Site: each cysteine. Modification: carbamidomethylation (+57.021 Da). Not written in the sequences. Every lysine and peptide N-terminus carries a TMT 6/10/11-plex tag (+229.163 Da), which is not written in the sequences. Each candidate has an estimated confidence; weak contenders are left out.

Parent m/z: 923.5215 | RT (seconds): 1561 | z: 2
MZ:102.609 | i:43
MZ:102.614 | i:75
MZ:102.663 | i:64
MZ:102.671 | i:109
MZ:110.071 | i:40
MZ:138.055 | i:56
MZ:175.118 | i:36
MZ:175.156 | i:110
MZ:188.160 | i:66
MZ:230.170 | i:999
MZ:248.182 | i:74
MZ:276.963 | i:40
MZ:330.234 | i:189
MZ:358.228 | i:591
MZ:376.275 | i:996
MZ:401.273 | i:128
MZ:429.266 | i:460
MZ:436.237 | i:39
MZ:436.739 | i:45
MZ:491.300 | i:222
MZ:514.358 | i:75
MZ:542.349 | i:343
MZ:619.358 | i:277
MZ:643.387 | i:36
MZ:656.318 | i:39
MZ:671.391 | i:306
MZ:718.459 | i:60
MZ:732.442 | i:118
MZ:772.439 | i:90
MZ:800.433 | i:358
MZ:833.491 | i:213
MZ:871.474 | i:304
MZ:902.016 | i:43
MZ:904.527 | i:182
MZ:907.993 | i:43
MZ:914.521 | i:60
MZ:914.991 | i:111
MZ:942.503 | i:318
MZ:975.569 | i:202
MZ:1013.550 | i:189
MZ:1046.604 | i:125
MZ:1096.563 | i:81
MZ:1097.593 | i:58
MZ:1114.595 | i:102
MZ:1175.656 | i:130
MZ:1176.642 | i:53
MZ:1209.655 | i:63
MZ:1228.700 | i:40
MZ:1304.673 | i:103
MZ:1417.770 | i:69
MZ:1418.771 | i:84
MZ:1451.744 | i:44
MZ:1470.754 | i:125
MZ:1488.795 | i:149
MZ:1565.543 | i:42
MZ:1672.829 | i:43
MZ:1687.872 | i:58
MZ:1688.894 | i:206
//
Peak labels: 230.170 whole tag, 330.234 a_1+, 358.228 b_1+, 376.275 y_1+, 401.273 a_2+, 429.266 b_2+, 491.300 y_2+, 514.358 a_3+, 542.349 b_3+, 619.358 y_3+, 671.391 b_4+, 732.442 y_4+, 772.439 a_5+, 800.433 b_5+, 833.491 y_5+, 871.474 b_6+, 904.527 y_6+, 914.521 parent-H2O++, 914.991 parent-NH3++, 942.503 b_7+, 975.569 y_7+, 1013.550 b_8+, 1046.604 y_8+, 1114.595 b_9+, 1175.656 y_9+, 1209.655 b_10-H2O+, 1304.673 y_10+, 1417.770 y_11+, 1418.771 y_11+ M+1, 1470.754 b_12+, 1488.795 y_12+
Candidate: QALEEAAATIQDK
How sure: high, 99%
Formula: C74[13C]8H138N18[15N]2O27; Explained intensity: 82%; Bonds covered: 12 of 12; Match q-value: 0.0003; From protein: Desmoplakin (DSP, A0A8V0Y884); Protein's organism: Gallus gallus; Neutral mass: 1845.028 Da

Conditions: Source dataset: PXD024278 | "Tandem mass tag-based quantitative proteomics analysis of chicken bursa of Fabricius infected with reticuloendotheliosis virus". Sampled organism(s): Gallus gallus. The sample: strain: specific-pathogen-free chicken; material: bursa of Fabricius; fraction: 8. Enzymatic digestion was performed using trypsin. Acquired on Q Exactive Plus with HCD.